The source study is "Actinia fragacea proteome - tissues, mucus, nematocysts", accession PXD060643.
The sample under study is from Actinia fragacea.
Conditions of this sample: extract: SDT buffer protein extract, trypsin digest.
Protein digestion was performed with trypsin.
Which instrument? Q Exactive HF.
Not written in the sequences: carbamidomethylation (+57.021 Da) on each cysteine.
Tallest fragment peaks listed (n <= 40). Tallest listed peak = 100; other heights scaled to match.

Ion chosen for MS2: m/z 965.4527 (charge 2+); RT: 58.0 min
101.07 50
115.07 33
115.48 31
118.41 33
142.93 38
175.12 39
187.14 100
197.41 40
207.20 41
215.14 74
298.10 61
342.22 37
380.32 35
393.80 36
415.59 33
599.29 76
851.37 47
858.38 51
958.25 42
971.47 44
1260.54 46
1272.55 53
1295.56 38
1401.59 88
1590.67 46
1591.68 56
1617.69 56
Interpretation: TIVSQEDGEICVGGYFR (strong, 90%)
Modifications: only the fixed ones
Elemental formula: C83H128N22O29S
Theoretical neutral mass: 1928.8938 Da
Precursor error: -1.5 ppm
Intensity explained: 48%
Cleavages seen: 7 of 16
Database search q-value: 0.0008
Protein: Collagen alpha-1(XII) chain-like (LOC116300524, A0A6P8ICG7)
Residues: 127-143
Neutral mass: 1928.891 Da
Order not fixed by the main ion series: T1-I2, V3-Q5, D7-E9, C11-V12, G13-F16
Fragment ions:
* 187.14 = a2
* 1401.59 = y12
* 599.29 = y5
* 215.14 = b2
* 1591.68 = b15-NH3
* 1272.55 = y11
* 858.38 = y7
* 101.07 = Q immonium
* 971.47 = y8
* 175.12 = y1